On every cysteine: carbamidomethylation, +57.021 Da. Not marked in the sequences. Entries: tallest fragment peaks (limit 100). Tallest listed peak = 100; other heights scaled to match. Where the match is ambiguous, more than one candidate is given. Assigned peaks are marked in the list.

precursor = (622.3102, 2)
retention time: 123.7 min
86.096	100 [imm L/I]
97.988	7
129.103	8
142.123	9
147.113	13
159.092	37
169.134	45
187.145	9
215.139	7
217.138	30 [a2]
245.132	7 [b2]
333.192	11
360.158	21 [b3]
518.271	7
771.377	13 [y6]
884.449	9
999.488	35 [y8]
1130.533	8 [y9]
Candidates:
- LMDLANYFTR, strong, 90%
Chemical formula: C56H86N14O16S
Calculated mass: 1242.6067 Da
Error: -0.7 ppm
Protein match: Glutamate decarboxylase 1 (unc-25, G5EDB7)
Stretches of unproven order: A5-R10

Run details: Species sampled: Caenorhabditis elegans. Sample details: material: whole animals, neuronal proteins labelled by TurboID; genotype: pkc-1(nj3) loss of function; pan-neuronal TurboID; time: young adult; extract: streptavidin-enriched proteins, total peptides. Proteins were proteolysed with trypsin. Acquisition: HCD on Q Exactive HF.